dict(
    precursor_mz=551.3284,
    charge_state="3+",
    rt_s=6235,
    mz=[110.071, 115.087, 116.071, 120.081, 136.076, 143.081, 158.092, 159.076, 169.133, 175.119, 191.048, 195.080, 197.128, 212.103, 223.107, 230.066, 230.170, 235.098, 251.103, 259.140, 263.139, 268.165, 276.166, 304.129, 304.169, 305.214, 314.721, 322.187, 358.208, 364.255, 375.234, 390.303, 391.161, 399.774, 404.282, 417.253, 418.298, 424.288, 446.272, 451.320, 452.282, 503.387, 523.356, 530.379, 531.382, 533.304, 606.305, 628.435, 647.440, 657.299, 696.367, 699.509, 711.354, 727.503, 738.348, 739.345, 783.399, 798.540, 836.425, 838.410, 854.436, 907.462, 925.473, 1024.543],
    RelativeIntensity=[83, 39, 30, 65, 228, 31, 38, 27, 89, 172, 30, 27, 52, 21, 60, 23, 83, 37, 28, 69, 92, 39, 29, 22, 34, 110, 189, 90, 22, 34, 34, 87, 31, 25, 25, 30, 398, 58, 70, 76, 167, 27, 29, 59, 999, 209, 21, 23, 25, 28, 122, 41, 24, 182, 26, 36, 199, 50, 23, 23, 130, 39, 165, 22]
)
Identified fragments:
ion	m/z
int AA-CO	115.087
Imm-Y	136.076
int AA	143.081
y1-NH3+	158.092
int AS	159.076
int PV-CO	169.133
y1+	175.119
int PV	197.128
int SY-CO	223.107
int SY	251.103
y2-NH3+	259.140
int PVA	268.165
y2+	276.166
intact tag	305.214
y3-NH3+	358.208
y3+	375.234
a1+	390.303
b1+	418.298
y4+	446.272
a2+	503.387
b2+	531.382
y5+	533.304
b3+	628.435
y6+	696.367
a4+	699.509
b4+	727.503
y7+	783.399
b5+	798.540
y8-H2O+	836.425
y8+	854.436
y9-H2O+	907.462
y9+	925.473
y10+	1024.543
Match: (+304.21)-ILPVAASYSAVTR
Estimated probability: 99%
Molecular formula: C69[13C]7H127N17[15N]2O21 | Mass error: +0.3 ppm | Bonds covered: 12 of 12 | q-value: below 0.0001 | Protein's organism: Homo sapiens | Order not fixed by the main ion series: none

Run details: The sample was sourced from Homo sapiens. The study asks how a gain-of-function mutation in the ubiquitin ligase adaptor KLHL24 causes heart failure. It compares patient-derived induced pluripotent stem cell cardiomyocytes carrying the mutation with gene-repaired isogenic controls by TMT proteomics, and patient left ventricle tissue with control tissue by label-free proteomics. Digest: trypsin. Peptides were fragmented with HCD and the spectra were recorded on Orbitrap Exploris 480.